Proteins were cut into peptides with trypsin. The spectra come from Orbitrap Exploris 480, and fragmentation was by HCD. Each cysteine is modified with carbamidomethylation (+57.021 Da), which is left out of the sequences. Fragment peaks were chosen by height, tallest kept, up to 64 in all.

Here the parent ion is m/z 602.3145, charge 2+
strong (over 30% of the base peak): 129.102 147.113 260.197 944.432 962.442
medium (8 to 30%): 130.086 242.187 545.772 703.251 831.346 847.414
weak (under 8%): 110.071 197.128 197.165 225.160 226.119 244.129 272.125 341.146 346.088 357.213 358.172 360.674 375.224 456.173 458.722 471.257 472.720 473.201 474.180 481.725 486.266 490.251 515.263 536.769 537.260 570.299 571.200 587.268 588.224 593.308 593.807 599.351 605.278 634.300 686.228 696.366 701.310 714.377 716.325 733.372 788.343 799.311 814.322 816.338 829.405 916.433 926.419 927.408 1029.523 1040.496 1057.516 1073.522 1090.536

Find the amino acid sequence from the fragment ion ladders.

The precursor at m/z 602.3145, charge 2+, has a neutral mass of 1202.614 Da.

For the y series, read from the C-terminus and start from water plus a proton (19.018):
y1 147.113: +128.095 = K
y2 260.197: +113.084 = L/I
y3 375.224: +115.027 = D
y4 490.251: +115.027 = D
y5 605.278: +115.027 = D
y6 733.372: +128.094 = K
y7 847.414: +114.042 = N
y8 962.442: +115.028 = D
y9 1090.536: +128.094 = K
From the final y ion to the full peptide (MH+): 113.09 = L/I

Beginning at a proton (1.007), read the b ions from the N-terminus:
b2 242.187: +241.180 = a mass that would fit K + L/I
b3 357.213: +115.026 = D
b4 471.257: +114.044 = N
b5 599.351: +128.094 = K
b6 714.377: +115.026 = D
b7 829.405: +115.028 = D
b8 944.432: +115.027 = D
b9 1057.516: +113.084 = L/I
MH+ less water exceeds the last b ion by 128.10, corresponding to K

IKDNKDDDIK, calculated mass 1202.614 Da, is the peptide that was matched. The mass differences alone cannot distinguish L from I.

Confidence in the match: 99%
Marked peaks: y1 = 147.113, y2 = 260.197, y3 = 375.224, y4 = 490.251, y5 = 605.278, y6 = 733.372, y7 = 847.414, y8 = 962.442, y8++ = 481.725, y9 = 1090.536, y9++ = 545.772, b2 = 242.187, b3 = 357.213, b4 = 471.257, b5 = 599.351, b6 = 714.377, b7 = 829.405, b8 = 944.432, b8++ = 472.720, b9 = 1057.516, y1-H2O = 129.102, y1-NH3 = 130.086, y5-H2O = 587.268, y9-H2O++ = 536.769, y9-NH3++ = 537.260, b2-NH3 = 225.160, b6-H2O = 696.366, b8-H2O = 926.419, b8-NH3 = 927.408, b9-NH3 = 1040.496, a8 = 916.433, a9 = 1029.523, precursor-H2O++ = 593.308, precursor-NH3++ = 593.807, internal-KD = 244.129, internal-DDD = 346.088, internal-KDN = 358.172, internal-DNKD = 473.201, internal-KDDD = 474.180, internal-KDNK = 486.266